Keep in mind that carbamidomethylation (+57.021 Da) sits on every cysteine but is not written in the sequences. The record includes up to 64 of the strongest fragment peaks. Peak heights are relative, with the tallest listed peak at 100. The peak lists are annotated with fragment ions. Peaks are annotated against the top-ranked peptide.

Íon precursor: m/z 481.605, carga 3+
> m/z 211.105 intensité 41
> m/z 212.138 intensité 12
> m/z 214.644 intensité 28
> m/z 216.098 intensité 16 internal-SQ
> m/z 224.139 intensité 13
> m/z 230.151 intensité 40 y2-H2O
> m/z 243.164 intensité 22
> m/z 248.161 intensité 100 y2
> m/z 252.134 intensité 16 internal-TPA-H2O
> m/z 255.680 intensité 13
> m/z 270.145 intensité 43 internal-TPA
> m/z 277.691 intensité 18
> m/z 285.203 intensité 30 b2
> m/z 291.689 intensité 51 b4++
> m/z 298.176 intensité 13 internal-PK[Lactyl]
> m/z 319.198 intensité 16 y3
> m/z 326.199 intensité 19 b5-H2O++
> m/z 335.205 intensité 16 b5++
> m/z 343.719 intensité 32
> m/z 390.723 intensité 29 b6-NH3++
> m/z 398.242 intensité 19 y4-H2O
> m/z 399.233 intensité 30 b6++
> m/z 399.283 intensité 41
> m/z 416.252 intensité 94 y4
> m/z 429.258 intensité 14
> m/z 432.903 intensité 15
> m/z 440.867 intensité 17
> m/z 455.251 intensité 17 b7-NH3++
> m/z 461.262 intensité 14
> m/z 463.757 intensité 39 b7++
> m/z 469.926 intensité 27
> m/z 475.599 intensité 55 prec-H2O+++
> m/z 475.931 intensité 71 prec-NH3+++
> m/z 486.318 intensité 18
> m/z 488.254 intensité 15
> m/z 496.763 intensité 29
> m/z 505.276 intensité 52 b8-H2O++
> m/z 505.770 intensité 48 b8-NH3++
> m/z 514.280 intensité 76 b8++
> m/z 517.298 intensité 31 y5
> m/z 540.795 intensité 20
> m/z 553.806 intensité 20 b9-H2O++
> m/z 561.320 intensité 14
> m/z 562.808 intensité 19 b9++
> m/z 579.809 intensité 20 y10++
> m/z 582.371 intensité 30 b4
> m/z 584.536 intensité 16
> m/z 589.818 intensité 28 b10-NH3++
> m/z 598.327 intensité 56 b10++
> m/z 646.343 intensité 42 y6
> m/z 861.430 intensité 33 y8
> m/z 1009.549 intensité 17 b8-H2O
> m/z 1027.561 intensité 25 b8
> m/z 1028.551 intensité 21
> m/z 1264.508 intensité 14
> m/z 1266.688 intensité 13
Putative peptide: RKPK[Lactyl]SQETPATK - moderate
Precursor neutral mass: 1441.793 Da

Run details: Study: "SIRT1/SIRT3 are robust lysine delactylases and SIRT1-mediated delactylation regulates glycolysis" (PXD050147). Sampled organism(s): Homo sapiens. Recorded for this sample: strain: HepG2; material: cells; health: hepatoblastoma; genotype: SIRT1 knockout; extract: lysine lactylation peptide enrichment (pan anti-Kla). The proteins had been digested by trypsin. Instrument: Q Exactive HF, HCD.